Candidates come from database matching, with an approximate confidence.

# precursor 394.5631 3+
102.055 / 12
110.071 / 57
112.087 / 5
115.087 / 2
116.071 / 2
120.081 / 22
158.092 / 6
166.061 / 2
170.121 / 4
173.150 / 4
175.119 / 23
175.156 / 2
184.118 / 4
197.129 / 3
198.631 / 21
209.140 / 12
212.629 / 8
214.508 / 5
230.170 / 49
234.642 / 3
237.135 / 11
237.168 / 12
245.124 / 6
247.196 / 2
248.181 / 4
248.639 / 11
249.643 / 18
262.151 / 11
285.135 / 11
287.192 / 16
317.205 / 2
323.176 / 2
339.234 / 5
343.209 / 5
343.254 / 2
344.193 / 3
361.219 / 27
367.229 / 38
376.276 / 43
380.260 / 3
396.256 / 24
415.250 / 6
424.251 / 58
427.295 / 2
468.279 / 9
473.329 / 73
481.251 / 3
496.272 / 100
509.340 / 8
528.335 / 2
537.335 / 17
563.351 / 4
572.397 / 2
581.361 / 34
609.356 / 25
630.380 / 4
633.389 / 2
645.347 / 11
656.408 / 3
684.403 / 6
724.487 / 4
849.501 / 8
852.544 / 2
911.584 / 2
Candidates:
- [TMT6plex]-GHLFHVSR (99%)
PTMs: a TMT 6/10/11-plex tag on the N-terminus
Mass error: +0.6 ppm
Share of listed intensity explained: 44%
Bond coverage: 7 of 7
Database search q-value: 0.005
Source protein: Major facilitator superfamily domain-containing protein 4A (MFSD4A, Q8N468)
Location: 182-189
Taxon: Homo sapiens
Measured neutral mass: 1180.667 Da
Order taken from the database: none
Annotation: 175.119 [y1], 262.151 [y2], 361.219 [y3], 249.643 [y4²⁺], 645.347 [y5], 323.176 [y5²⁺], 287.192 [b1], 424.251 [b2], 212.629 [b2²⁺], 537.335 [b3], 684.403 [b4], 158.092 [y1-NH3], 245.124 [y2-NH3], 343.209 [y3-H2O], 344.193 [y3-NH3], 481.251 [y4-NH3], 396.256 [a2], 509.340 [a3], 656.408 [a4], 110.071 [Imm-H], 112.087 [Imm-R-NH3], 120.081 [Imm-F], 230.170 [intact tag]

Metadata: The material is from Homo sapiens. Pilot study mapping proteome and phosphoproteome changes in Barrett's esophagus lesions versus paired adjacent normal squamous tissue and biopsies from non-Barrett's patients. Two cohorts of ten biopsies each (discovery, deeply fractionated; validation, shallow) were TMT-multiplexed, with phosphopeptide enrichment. For digestion, trypsin was used. The data come from Q Exactive HF-X. Note that fragments of known charge are reported as if singly charged.